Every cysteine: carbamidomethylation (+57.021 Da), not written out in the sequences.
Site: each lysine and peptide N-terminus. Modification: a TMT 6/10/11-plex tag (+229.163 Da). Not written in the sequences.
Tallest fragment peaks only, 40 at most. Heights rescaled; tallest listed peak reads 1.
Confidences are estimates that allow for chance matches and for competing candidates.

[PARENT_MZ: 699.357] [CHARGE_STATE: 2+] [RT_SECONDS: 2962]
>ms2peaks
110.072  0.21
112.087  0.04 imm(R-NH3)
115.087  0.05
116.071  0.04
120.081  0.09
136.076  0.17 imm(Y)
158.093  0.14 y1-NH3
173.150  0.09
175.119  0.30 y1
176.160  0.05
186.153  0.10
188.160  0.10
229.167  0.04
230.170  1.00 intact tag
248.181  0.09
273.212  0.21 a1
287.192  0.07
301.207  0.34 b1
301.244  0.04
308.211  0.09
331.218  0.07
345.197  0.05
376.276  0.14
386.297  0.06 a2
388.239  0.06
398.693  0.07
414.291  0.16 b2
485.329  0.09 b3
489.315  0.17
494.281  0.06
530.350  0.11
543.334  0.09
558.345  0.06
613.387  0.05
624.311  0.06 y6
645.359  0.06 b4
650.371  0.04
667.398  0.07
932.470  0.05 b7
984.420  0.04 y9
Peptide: ALACETGYAGR (confident, 99%)
Mods: only the fixed ones
Calculated monoisotopic mass: 1396.6972 Da
Matched intensity: 57%
Backbone bonds with an ion: 7 of 10
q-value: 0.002
Neutral mass: 1396.699 Da
Specificity: one end was not made by the enzyme

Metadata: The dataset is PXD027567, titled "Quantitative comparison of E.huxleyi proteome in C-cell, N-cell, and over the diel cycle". The sample was obtained from Emiliania huxleyi. Enzyme: trypsin. Instrument: Q Exactive HF; fragmentation: HCD.